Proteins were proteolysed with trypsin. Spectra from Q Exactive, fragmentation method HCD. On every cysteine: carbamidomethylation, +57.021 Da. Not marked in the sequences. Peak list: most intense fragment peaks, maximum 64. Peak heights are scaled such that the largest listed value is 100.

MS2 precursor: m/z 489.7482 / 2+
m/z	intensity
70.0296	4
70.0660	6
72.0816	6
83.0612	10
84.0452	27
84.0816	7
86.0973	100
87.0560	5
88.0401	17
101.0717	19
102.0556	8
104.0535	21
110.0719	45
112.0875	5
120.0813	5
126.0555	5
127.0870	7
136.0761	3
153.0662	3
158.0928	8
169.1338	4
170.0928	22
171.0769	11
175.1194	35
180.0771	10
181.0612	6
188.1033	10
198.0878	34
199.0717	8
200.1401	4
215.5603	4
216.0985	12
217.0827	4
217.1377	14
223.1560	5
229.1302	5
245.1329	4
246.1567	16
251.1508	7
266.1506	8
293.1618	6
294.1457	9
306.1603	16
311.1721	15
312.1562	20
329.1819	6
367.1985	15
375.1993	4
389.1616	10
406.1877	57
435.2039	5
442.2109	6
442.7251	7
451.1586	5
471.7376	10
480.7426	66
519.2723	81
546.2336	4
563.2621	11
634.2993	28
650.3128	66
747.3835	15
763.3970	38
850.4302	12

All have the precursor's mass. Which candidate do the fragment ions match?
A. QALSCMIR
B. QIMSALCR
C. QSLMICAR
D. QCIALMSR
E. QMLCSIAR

Answer: C
The b and y ion matches total 2 for A, 3 for B, 9 for C, 2 for D and 3 for E.

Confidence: 99%
Peak labels: 86.0973 Imm-L/I; 519.2723 y4; 480.7426 prec-H2O(2+); 650.3128 y5; 406.1877 y3; 763.3970 y6; 175.1194 y1; 198.0878 b2-H2O; 84.0452 Imm-Q-NH3; 104.0535 Imm-M; 312.1562 b3-NH3; 101.0717 a1; 246.1567 y2; 311.1721 b3-H2O; 217.1377 int. LM-CO; 216.0985 b2; 850.4302 y7; 188.1033 a2; 389.1616 y3-NH3; 158.0928 y1-NH3; 199.0717 b2-NH3; 329.1819 b3; 442.2109 b4-H2O; 112.0875 Imm-R-NH3; 229.1302 y2-NH3; 245.1329 int. LM